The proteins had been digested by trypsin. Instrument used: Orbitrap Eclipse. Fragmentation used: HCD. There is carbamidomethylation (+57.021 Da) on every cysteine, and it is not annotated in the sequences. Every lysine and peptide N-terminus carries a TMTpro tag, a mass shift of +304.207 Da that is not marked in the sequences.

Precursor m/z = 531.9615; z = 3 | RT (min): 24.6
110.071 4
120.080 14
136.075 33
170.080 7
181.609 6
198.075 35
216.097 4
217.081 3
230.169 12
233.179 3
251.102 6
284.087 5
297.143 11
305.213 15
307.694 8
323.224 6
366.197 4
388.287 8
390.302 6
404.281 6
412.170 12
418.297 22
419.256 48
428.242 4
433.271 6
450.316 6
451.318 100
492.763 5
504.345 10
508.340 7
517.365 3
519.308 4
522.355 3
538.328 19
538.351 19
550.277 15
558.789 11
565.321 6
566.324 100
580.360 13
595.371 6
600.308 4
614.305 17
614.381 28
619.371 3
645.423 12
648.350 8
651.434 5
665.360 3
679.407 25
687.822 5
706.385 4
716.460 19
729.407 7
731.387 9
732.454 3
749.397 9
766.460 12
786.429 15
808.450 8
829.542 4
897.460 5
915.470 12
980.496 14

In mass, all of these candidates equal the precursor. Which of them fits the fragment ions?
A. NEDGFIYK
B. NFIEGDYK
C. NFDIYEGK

B. Match counts for b and y ions: 5 for A, 11 for B and 4 for C.

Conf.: 99%
Peak annotations: [(120.080, "F immonium"), (136.075, "Y immonium"), (305.213, "cleaved tag"), (307.694, "y_2^2"), (419.256, "b_1"), (451.318, "y_1"), (538.328, "a_2"), (566.324, "b_2"), (614.381, "y_2"), (679.407, "b_3"), (729.407, "y_3"), (786.429, "y_4"), (808.450, "b_4"), (897.460, "y_5-H2O"), (915.470, "y_5"), (980.496, "b_6")]